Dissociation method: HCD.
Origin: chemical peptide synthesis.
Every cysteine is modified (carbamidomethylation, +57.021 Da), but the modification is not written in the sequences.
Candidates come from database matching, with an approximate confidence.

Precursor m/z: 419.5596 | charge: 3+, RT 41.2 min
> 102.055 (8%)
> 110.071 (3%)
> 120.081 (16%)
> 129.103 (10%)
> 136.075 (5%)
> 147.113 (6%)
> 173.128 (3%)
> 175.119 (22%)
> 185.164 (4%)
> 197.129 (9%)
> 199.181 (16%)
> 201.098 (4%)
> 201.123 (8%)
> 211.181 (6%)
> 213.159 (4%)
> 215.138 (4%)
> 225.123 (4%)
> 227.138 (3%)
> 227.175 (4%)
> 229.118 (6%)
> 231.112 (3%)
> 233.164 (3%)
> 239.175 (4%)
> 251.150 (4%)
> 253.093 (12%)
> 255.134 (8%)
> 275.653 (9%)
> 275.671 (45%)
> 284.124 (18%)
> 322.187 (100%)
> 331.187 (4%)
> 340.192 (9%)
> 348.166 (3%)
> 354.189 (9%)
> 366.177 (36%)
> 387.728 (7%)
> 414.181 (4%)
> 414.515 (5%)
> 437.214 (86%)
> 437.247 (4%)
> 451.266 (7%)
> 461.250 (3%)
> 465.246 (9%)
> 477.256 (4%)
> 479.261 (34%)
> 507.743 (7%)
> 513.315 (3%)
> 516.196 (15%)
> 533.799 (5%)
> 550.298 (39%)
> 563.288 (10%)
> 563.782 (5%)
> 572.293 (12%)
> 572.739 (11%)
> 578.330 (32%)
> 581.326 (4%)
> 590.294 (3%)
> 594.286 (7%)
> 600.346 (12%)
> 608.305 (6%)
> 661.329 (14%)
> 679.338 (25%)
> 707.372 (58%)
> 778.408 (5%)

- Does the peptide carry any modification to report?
  No, none.

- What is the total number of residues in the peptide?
  The peptide is 10 residues long.

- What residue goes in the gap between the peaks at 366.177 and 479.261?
  They sit 113.084 apart, and that matches leucine or isoleucine (L/I) (residue mass 113.084).

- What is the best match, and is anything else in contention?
  LDHLVEIDFR
Conf.: almost certain, 99%

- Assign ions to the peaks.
  y1 175.119
y2 322.187
y3 437.214
y4 550.298
y4^2 275.653
y5 679.338
y6 778.408
y9^2 572.293
b2 229.118
b3 366.177
b4 479.261
b5 578.330
b6 707.372
b6^2 354.189
y5-H2O 661.329
y7-H2O^2 437.247
y9-H2O^2 563.288
y9-NH3^2 563.782
b3-H2O 348.166
b4-H2O 461.250
a2 201.123
a4 451.266
internal-LV-CO 185.164
internal-LV 213.159
internal-HL 251.150
internal-DH 253.093
internal-DHLV 465.246
E immonium 102.055
H immonium 110.071
F immonium 120.081

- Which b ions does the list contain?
  b2, b3, b4, b5 and b6.

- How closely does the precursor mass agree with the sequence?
  Theoretical m/z 419.5593; mass error +0.7 ppm.

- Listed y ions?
  y1, y2, y3, y4, y5, y6 and y9.

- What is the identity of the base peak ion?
  m/z 322.187 represents y2, namely the last 2 residues (FR), charge 1+.